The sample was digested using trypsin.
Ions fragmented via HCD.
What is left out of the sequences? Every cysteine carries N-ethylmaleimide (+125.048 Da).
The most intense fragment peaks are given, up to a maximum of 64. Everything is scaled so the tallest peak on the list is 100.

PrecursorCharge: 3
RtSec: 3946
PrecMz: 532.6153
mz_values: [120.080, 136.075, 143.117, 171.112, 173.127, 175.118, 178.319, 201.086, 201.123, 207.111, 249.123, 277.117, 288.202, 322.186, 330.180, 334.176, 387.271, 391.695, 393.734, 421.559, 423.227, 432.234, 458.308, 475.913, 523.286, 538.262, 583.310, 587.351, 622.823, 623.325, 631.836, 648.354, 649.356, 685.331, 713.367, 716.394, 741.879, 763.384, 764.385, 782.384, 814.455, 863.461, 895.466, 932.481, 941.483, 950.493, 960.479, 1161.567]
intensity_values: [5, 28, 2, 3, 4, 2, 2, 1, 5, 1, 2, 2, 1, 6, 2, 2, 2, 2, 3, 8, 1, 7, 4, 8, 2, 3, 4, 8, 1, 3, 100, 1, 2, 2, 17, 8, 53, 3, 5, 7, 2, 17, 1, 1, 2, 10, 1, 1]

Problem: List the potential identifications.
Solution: LGYPNRLPFSEFR
Certainty: firm

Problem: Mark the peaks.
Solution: 120.080 -> immonium F | 136.075 -> immonium Y | 143.117 -> a2 | 171.112 -> b2 | 175.118 -> y1 | 249.123 -> int(EF-CO) | 277.117 -> int(EF) | 322.186 -> y2 | 334.176 -> b3 | 391.695 -> y6^2+ | 421.559 -> y10^3+ | 475.913 -> y11^3+ | 538.262 -> y4 | 583.310 -> y9^2+ | 623.325 -> y10-NH3^2+ | 631.836 -> y10^2+ | 685.331 -> y5 | 713.367 -> y11^2+ | 741.879 -> y12^2+ | 782.384 -> y6 | 814.455 -> b7 | 895.466 -> y7